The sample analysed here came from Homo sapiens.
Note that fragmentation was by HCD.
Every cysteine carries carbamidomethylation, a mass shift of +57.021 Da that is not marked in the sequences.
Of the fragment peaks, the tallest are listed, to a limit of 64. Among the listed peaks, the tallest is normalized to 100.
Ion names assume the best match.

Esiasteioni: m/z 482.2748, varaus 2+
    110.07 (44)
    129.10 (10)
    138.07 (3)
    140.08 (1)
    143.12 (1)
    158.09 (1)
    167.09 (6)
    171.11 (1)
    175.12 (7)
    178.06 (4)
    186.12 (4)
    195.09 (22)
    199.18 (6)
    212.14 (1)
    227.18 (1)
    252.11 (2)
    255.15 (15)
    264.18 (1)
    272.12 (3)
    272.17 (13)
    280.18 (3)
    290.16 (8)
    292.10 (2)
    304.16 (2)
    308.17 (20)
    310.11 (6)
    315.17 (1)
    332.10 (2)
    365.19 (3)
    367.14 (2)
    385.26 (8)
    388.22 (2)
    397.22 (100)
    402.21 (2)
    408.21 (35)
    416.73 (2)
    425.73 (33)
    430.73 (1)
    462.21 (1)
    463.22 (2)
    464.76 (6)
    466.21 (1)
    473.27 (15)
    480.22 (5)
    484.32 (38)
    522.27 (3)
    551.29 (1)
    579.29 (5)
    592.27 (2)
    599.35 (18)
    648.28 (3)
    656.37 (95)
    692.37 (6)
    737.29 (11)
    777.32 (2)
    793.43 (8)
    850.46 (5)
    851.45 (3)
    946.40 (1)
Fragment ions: 175.12 -> y1 | 272.17 -> y2 | 385.26 -> y3 | 484.32 -> y4 | 599.35 -> y5 | 656.37 -> y6 | 793.43 -> y7 | 397.22 -> y7^2 | 850.46 -> y8 | 425.73 -> y8^2 | 171.11 -> b2 | 308.17 -> b3 | 365.19 -> b4 | 480.22 -> b5 | 579.29 -> b6 | 692.37 -> b7 | 158.09 -> y1-17 | 255.15 -> y2-17 | 388.22 -> y7-18^2 | 416.73 -> y8-18^2 | 290.16 -> b3-18 | 462.21 -> b5-18 | 143.12 -> a2 | 280.18 -> a3 | 551.29 -> a6 | 473.27 -> precursor-18^2 | 167.09 -> int. GH-28 | 195.09 -> int. GH | 252.11 -> int. GHG | 272.12 -> int. GDV | 310.11 -> int. HGD | 367.14 -> int. GHGD | 110.07 -> imm H
Best candidate: LGHGDVLPR
Confidence: secure
Modified residues: none | Elemental formula: C42H70N14O12 | Mass error: +5.5 ppm | Share of listed intensity explained: 82% | Backbone bonds with an ion: 8 of 8 | Source protein: Alsin (ALS2, Q96Q42) | Neutral mass: 962.535 Da